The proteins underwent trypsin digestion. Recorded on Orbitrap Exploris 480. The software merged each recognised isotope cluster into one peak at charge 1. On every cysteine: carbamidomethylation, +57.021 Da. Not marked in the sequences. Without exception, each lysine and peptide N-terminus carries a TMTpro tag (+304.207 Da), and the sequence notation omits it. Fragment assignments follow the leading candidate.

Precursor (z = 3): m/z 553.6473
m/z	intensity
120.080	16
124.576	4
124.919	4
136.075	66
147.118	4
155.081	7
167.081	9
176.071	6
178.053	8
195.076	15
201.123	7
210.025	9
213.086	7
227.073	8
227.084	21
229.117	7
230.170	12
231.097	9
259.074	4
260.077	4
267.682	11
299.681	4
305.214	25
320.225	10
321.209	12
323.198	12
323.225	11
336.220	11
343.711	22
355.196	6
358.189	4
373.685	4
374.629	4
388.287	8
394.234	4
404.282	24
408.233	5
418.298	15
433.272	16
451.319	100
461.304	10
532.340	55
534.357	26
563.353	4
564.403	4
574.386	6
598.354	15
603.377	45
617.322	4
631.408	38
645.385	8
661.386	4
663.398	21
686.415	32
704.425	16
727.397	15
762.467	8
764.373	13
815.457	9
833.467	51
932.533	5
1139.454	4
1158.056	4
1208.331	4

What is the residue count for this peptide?
10 residues.

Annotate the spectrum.
int(EV-CO) 201.123, int(TE-H2O) 213.086, int(EV) 229.117, int(TE) 231.097, y2-CH4SO(2+) 267.682, y2(2+) 299.681, tag ion 305.214, y3-H2O(2+) 355.196, b1 404.282, y1 451.319, b2 461.304, b3 532.340, y2-CH4SO 534.357, y2 598.354, b4 603.377, y3-CH4SO 663.398, b5-H2O 686.415, b5 704.425, y3 727.397, y4-CH4SO 762.467, b6-H2O 815.457, b6 833.467, b7 932.533

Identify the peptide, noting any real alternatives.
{"VGAATEVEM[Oxidation]K": "confident"}

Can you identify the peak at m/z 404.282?
The peak at m/z 404.282 comes from b1, that is, the first residue (V), charge 1+.

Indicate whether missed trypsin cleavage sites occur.
Zero.